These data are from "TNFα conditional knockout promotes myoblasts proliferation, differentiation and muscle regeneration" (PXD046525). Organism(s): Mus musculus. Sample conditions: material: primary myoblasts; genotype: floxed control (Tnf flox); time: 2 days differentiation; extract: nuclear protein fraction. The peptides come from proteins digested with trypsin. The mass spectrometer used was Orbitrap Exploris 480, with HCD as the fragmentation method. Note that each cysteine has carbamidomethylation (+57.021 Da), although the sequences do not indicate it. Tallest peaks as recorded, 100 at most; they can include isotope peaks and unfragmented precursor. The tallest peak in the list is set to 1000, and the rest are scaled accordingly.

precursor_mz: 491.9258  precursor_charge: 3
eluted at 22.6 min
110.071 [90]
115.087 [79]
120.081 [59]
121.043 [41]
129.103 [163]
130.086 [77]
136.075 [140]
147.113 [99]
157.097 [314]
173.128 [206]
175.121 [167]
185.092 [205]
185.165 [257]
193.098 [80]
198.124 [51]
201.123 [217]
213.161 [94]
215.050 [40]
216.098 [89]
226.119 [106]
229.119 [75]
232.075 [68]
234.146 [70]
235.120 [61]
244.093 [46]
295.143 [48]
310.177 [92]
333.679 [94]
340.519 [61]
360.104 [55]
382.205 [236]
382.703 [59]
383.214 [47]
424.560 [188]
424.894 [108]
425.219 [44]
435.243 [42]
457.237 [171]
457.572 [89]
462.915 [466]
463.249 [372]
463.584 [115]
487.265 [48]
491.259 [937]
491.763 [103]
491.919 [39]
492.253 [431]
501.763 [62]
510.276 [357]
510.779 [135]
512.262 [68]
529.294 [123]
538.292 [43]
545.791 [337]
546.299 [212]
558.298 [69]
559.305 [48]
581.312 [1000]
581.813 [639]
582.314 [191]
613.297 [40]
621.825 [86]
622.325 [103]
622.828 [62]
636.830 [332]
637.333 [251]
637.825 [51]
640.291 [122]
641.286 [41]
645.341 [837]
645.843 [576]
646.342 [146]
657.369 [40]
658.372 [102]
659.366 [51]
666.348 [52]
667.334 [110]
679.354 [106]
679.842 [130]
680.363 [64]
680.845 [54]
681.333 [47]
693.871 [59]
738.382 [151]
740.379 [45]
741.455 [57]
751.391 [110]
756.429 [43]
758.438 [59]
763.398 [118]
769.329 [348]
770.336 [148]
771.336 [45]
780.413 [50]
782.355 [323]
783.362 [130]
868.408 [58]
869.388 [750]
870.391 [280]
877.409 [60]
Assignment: SPQAAPSRPFPYR, 0.99
PTMs: none; Formula: C67H100N20O18; Calculated mass: 1472.7524 Da; Backbone bonds with an ion: 8 of 12; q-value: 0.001; Observed mass: 1472.756 Da; Order not fixed by the main ion series: P6-R8, P9-F10, P11-Y12
Fragment ions: 581.312 y10 2+, 645.341 y11 2+, 581.813 y10 2+ isotope, 645.843 y11 2+ isotope, 462.915 y12 3+, 463.249 y12 3+ isotope, 510.276 y8 2+, 545.791 y9 2+, 636.830 y11-NH3 2+, 157.097 a2, 637.333 y11-NH3 2+ isotope, 185.092 b2, 582.314 y10 2+ 2nd isotope, 175.121 y1, 646.342 y11 2+ 2nd isotope, 136.075 immonium Y, 510.779 y8 2+ isotope, 463.584 y12 3+ 2nd isotope, 679.354 y5, 680.363 y5 isotope, 501.763 y8-NH3 2+, 120.081 immonium F, 693.871 y12 2+, 295.143 b3-H2O, 435.243 y3